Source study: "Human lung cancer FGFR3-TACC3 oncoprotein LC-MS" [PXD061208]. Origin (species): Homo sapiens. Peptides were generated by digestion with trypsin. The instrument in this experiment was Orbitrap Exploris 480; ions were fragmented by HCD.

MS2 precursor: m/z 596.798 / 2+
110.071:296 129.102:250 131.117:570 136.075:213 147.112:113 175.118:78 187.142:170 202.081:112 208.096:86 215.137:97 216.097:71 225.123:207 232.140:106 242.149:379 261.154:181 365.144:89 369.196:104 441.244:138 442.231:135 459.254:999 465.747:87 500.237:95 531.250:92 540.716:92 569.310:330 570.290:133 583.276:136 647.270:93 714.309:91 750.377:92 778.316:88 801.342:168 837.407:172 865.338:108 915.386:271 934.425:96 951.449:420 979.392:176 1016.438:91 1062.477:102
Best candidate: LQNSYQPTNK
Confidence: 0.99
Elemental formula: C51H81N15O18; Explained intensity: 55%; Backbone bonds with an ion: 6 of 9; From protein: Probable ATP-dependent RNA helicase DDX46 (DDX46, Q7L014); Location: 1016-1025; Precursor neutral mass: 1191.581 Da; Residues the ladder does not order: L1-Q2, Y5-Q6, P7-T8
What each peak is: y1-H2O (129.102) | immonium Y (136.075) | y1 (147.112) | int(NS) (202.081) | int(TN) (216.097) | b2-NH3 (225.123) | b2 (242.149) | y2 (261.154) | int(NSY) (365.144) | y4-H2O (441.244) | y4-NH3 (442.231) | y4 (459.254) | y9-H2O++ (531.250) | y5-NH3 (570.290) | y6 (750.377) | y7 (837.407) | y8-NH3 (934.425) | y8 (951.449) | y9-NH3 (1062.477)